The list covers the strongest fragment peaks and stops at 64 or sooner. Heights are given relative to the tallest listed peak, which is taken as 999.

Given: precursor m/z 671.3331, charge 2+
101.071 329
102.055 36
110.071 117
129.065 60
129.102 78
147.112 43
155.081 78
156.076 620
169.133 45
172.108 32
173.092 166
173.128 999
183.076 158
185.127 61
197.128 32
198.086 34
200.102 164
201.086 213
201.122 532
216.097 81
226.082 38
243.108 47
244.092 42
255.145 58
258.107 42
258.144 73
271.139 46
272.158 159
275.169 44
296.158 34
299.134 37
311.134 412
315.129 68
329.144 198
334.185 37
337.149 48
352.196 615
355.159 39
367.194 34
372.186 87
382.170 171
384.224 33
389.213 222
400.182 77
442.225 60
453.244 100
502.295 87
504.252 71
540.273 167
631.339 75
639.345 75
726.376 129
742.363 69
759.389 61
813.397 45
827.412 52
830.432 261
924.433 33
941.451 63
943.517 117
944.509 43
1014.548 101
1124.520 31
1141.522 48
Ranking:
* SIAENTSVSTPVH (secure, 99%)
Calculated monoisotopic mass: 1340.6572 Da; Precursor mass error: -4.1 ppm; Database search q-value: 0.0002; Taxon: Nitrospira moscoviensis; Precursor neutral mass: 1340.652 Da
Ion assignments: E immonium (102.055), H immonium (110.071), y1 (156.076), internal-PV-CO (169.133), a2 (173.128), internal-IA (185.127), internal-PV (197.128), internal-NT-H2O (198.086), b2 (201.122), internal-NT (216.097), internal-EN-H2O (226.082), internal-EN (244.092), y2 (255.145), b3 (272.158), internal-AEN (315.129), y3-H2O (334.185), y3 (352.196), y4 (453.244), y5 (540.273), y6 (639.345), y7 (726.376), y8 (827.412), y9-NH3 (924.433), y9 (941.451), y11-NH3 (1124.520), y11 (1141.522)
Further peaks fit a co-eluting peptide: EAQALAQEINQK [z=2] - y1 (147.112), b2 (201.086), y2 (275.169), b3 (329.144), y3 (389.213), b4 (400.182), y4 (502.295), y5 (631.339), y7 (830.432), y8 (943.517), y9 (1014.548)

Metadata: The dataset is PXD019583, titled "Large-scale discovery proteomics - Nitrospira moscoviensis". The sample was obtained from Nitrospira moscoviensis. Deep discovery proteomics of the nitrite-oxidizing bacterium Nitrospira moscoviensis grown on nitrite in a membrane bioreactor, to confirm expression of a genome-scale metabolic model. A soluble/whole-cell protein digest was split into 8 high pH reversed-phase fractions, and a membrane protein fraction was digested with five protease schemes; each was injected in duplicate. Conditions of this sample: run type: fraction series; strain: M-1; genome: NZ_CP011801.1; material: cells; medium: NOB mineral salts medium with nitrite; setting: membrane bioreactor, steady state; extract: soluble protein fraction, high pH reversed-phase fractionated; fraction: high pH fraction 2. Peptides were produced with trypsin as the protease. Source instrument: Q Exactive.